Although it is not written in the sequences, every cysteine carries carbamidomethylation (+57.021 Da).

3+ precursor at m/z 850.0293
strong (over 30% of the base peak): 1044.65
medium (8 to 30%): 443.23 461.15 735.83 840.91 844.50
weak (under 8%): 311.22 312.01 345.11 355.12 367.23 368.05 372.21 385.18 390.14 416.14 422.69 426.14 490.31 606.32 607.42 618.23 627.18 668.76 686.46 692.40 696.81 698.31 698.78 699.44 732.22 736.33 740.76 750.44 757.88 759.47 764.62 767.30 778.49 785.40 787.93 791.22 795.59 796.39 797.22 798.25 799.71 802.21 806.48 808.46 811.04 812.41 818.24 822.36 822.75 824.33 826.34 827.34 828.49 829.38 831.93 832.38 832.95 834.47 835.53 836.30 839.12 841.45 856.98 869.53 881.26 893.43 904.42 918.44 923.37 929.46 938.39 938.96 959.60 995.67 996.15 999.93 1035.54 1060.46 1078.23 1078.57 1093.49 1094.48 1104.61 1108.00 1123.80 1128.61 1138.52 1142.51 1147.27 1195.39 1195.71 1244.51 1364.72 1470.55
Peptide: ASGGGMPDYGGKPPEGMDPQEWER, 0.99
PTMs: none | Error: -5.3 ppm | Share of listed intensity explained: 45% | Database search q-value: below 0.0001 | Source protein: Uncharacterized protein (AB1Y20_004056, A0AB34J8V3) | Protein's organism: Prymnesium parvum | Precursor neutral mass: 2547.066 Da | Order taken from the database: A1-S2, G5-M6, D8-Y9, G11-K12, P13-D18, P19-E21, W22-R24
Peak assignments: y18(2+) 1044.65, b6-H2O 443.23, y6 844.50, b6 461.15, y12(2+) 735.83, y14(2+) 828.49, y20(2+) 1138.52, y22(2+) 1195.71, b12 1078.57, y15(2+) 856.98, y17(2+) 996.15, y3 490.31

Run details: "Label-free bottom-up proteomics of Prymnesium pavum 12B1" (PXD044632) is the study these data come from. The sample analysed here came from Prymnesium parvum. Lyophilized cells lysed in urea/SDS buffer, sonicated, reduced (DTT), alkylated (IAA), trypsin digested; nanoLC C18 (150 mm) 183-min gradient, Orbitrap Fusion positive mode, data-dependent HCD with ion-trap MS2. Protein cleavage by trypsin. Instrument and fragmentation method: Orbitrap Fusion, CID. Fragment m/z values are accurate only to about 0.5.